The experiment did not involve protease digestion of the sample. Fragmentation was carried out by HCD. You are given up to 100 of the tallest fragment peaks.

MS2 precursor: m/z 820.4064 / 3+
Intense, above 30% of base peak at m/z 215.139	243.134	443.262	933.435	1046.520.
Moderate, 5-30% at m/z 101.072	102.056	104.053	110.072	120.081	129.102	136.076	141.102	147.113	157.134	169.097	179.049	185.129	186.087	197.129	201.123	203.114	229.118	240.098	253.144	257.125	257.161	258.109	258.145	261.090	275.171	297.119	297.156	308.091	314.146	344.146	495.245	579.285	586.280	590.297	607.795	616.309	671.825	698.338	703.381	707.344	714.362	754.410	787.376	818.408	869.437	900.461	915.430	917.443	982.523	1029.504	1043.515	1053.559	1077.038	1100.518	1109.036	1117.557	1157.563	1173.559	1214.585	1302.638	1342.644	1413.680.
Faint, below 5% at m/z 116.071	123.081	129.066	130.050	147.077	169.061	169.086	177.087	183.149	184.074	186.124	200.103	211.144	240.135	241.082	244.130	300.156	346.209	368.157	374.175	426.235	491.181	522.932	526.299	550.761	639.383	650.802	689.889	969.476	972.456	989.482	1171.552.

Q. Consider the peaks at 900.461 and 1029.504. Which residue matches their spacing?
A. For a gap of 129.043, the match is glutamate (E), with residue mass 129.043.

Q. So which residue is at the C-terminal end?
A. K (lysine).

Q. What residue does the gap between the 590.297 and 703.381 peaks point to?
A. Delta = 113.084; match: leucine or isoleucine (L/I) (residue mass 113.084).

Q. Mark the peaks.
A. 147.113 y1 +K; 275.171 y2 +Q; 346.209 y3 +A; 443.262 y4 +P; 590.297 y5 +M[Oxidation]; 703.381 y6 +L; 818.408 y7 +D; 933.435 y8 +D; 1046.520 y9 +I; 1117.557 y10 +A; 1302.638 y12 +GQ; 1043.515 y18(2+); 1109.036 y19(2+) +M; 1173.559 y20(2+) +E; 243.134 b2 +IE; 374.175 b3 +M; 787.376 b6 +EQR; 900.461 b7 +L; 1029.504 b8 +E; 1157.563 b9 +Q; 579.285 b9(2+); 1214.585 b10 +G; 607.795 b10(2+); 1342.644 b11 +Q; 671.825 b11(2+); 1413.680 b12 +A; 707.344 b12(2+); 129.102 y1-H2O; 257.161 y2-H2O; 258.145 y2-NH3; 426.235 y4-NH3; 526.299 y5-CH4SO; 639.383 y6-CH4SO; 754.410 y7-CH4SO; 869.437 y8-CH4SO; 915.430 y8-H2O; 982.523 y9-CH4SO; 1053.559 y10-CH4SO; 1077.038 y19-CH4SO(2+); 698.338 b12-H2O(2+); 215.139 a2; 141.102 int. PA-CO; 157.134 int. AI-CO; 169.097 int. PA; 185.129 int. AI; 186.087 int. QG; 200.103 int. QA; 201.123 int. ID-CO; 229.118 int. ID; 240.098 int. EQ-H2O; 257.125 int. GQA; 258.109 int. EQ; 261.090 int. EM; 297.156 int. PAQ; 300.156 int. AID; 314.146 int. QGQ; 344.146 int. IDD; 491.181 int. DDLM[Oxidation]; 101.072 immonium Q; 102.056 immonium E; 104.053 immonium M

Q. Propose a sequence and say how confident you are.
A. IEMEQRLEQGQAIDDLM[Oxidation]PAQK, 99%

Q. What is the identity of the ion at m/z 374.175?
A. The ion observed at m/z 374.175 is b3. It represents the first 3 residues (IEM), charge 1+.